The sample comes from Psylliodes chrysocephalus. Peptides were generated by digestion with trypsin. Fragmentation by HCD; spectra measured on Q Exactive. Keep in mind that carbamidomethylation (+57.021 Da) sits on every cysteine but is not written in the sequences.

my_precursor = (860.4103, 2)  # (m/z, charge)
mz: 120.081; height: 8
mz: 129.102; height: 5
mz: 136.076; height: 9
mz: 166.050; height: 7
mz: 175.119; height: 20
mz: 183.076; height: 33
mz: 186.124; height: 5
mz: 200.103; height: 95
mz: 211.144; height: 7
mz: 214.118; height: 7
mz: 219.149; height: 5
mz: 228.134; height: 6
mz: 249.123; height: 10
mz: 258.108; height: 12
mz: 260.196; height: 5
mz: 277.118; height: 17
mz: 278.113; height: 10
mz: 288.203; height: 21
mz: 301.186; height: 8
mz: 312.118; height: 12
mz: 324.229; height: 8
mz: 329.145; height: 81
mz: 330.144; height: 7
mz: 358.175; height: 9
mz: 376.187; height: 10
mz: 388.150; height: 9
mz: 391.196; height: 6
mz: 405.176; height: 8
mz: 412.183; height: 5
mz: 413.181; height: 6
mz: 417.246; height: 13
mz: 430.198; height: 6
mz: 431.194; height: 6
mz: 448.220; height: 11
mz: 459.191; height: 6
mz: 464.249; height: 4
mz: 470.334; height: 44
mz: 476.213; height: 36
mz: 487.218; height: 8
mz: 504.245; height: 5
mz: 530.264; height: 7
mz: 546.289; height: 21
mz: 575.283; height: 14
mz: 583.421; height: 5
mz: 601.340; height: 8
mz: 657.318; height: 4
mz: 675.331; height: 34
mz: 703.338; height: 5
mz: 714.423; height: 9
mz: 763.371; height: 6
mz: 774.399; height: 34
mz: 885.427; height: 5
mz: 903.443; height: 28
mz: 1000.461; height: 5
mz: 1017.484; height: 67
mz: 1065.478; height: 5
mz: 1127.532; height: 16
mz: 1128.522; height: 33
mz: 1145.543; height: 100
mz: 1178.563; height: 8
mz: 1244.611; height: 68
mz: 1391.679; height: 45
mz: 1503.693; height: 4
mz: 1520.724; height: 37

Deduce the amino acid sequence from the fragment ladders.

The precursor is at m/z 860.4103, its charge is 2+, and its neutral mass is 1718.806 Da.

y series, reading in from the C-terminus, initial value water plus a proton (19.018):
y1 175.119: +156.101 = R
y2 288.203: +113.084 = L/I
y3 417.246: +129.043 = E
y4 546.289: +129.043 = E
y5 675.331: +129.042 = E
y6 774.399: +99.068 = V
y7 903.443: +129.044 = E
y8 1017.484: +114.041 = N
y9 1145.543: +128.059 = Q
y10 1244.611: +99.068 = V
y11 1391.679: +147.068 = F
y12 1520.724: +129.045 = E
Intact peptide (MH+) less the final y ion: 199.09 = a gap consistent with A + Q

b ions, from the N-terminus, starting at a proton (1.007):
b2 200.103: +199.096 = a gap consistent with A + Q
b3 329.145: +129.042 = E
b4 476.213: +147.068 = F
b5 575.283: +99.070 = V
b6 703.338: +128.055 = Q

Partial sequence: (199.096 Da)EFVQNEVEEELR. L is written for L/I.

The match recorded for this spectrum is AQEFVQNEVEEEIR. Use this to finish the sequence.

AQ weighs 199.096, for the gap of 199.096.
The peptide's calculated mass is 1718.811 Da.

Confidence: 0.99
Fragment ions:
* 120.08 = F immonium
* 175.12 = y1
* 183.08 = b2-NH3
* 200.10 = b2
* 228.13 = internal-VQ
* 249.12 = internal-EF-CO
* 258.11 = internal-QE
* 277.12 = internal-EF
* 288.20 = y2
* 312.12 = b3-NH3
* 329.15 = b3
* 358.18 = internal-EFV-H2O
* 376.19 = internal-EFV
* 405.18 = internal-QEF
* 417.25 = y3
* 448.22 = a4
* 459.19 = b4-NH3
* 476.21 = b4
* 504.25 = internal-QEFV
* 546.29 = y4
* 575.28 = b5
* 657.32 = y5-H2O
* 675.33 = y5
* 703.34 = b6
* 774.40 = y6
* 885.43 = y7-H2O
* 903.44 = y7
* 1000.46 = y8-NH3
* 1017.48 = y8
* 1127.53 = y9-H2O
* 1128.52 = y9-NH3
* 1145.54 = y9
* 1244.61 = y10
* 1391.68 = y11
* 1503.69 = y12-NH3
* 1520.72 = y12